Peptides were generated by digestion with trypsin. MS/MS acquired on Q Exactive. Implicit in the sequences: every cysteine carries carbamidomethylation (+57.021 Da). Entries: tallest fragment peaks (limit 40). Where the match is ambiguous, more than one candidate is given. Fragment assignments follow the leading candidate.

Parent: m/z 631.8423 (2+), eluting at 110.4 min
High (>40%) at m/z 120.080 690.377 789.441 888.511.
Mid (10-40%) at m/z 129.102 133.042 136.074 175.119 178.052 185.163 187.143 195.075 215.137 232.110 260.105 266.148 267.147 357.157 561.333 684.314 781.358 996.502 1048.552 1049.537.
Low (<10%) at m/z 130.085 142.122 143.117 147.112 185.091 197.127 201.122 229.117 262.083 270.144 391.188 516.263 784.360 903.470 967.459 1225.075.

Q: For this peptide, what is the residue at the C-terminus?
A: Arginine, written R.

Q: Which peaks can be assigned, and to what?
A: 133.042 is imm(C(cam)) | 175.119 is y1 | 187.143 is a2 | 197.127 is b2-H2O | 201.122 is int. VE-CO | 215.137 is b2 | 229.117 is int. VE | 232.110 is int. CV-CO | 260.105 is int. CV | 262.083 is int. TC | 357.157 is b3-H2O | 516.263 is y9-NH3^2+ | 561.333 is y5 | 690.377 is y6 | 789.441 is y7 | 888.511 is y8 | 1048.552 is y9

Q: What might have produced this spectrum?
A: LTCVVESSVLR (confidence 99%)

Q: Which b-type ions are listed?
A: b2.